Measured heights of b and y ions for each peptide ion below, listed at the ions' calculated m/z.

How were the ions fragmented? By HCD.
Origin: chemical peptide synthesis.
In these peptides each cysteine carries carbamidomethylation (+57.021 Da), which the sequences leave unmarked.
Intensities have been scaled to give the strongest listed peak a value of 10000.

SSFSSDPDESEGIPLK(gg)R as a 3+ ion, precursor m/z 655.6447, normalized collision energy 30
-----
175.071, 900 (b(2))
175.119, 500 (y(1))
314.200, 2100 (y(4)²⁺)
322.140, 600 (b(3))
409.172, 300 (b(4))
417.257, 400 (y(2))
530.341, 400 (y(3))
611.231, 200 (b(6))
627.394, 10000 (y(4))
677.852, 2300 (y(11)²⁺)
735.365, 600 (y(12)²⁺)
740.478, 300 (y(5))
778.881, 200 (y(13)²⁺)
797.499, 1801 (y(6))
822.397, 400 (y(14)²⁺)
895.931, 200 (y(15)²⁺)
926.542, 800 (y(7))
952.353, 200 (b(9))
1013.574, 900 (y(8))
1142.616, 300 (y(9))
1225.449, 200 (b(12))
1354.696, 300 (y(11))
-----

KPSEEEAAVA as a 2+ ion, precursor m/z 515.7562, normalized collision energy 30
-----
189.123, 1700 (y(2))
350.661, 100 (b(6)²⁺)
386.180, 800 (b(7)²⁺)
421.698, 600 (b(8)²⁺)
700.315, 500 (b(6))
771.352, 2400 (b(7))
842.389, 10000 (b(8))
941.457, 700 (b(9))
-----

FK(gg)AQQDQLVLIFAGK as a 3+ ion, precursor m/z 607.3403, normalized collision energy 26
-----
147.113, 1000 (y(1))
204.134, 900 (y(2))
275.171, 900 (y(3))
359.188, 800 (b(5)²⁺)
374.242, 1100 (y(7)²⁺)
390.214, 1100 (b(2))
416.701, 2000 (b(6)²⁺)
422.240, 2600 (y(4))
461.251, 800 (b(3))
480.730, 3999 (b(7)²⁺)
535.324, 4399 (y(5))
537.272, 4399 (b(8)²⁺)
586.807, 1400 (b(9)²⁺)
589.309, 2100 (b(4))
648.408, 10000 (y(6))
717.368, 1600 (b(5))
747.476, 9502 (y(7))
832.395, 1300 (b(6))
860.560, 4600 (y(8))
960.453, 2900 (b(7))
988.619, 1300 (y(9))
1073.537, 1700 (b(8))
1103.646, 600 (y(10))
-----

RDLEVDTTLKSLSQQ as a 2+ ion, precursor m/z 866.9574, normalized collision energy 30
-----
147.076, 5200 (y(1))
272.135, 1400 (b(2))
275.135, 1801 (y(2))
362.167, 2800 (y(3))
385.219, 600 (b(3))
475.251, 500 (y(4))
514.262, 2200 (b(4))
562.283, 1600 (y(5))
586.320, 500 (b(10)²⁺)
613.330, 2500 (b(5))
629.836, 4299 (b(11)²⁺)
686.378, 2200 (b(12)²⁺)
690.378, 3201 (y(6))
728.357, 6802 (b(6))
729.894, 1400 (b(13)²⁺)
793.923, 3799 (b(14)²⁺)
803.462, 2400 (y(7))
829.405, 2000 (b(7))
930.453, 3401 (b(8))
1005.557, 1700 (y(9))
1043.537, 10000 (b(9))
1120.584, 500 (y(10))
1171.632, 7202 (b(10))
1258.664, 1500 (b(11))
1371.748, 2200 (b(12))
1458.780, 1700 (b(13))
1586.838, 400 (b(14))
-----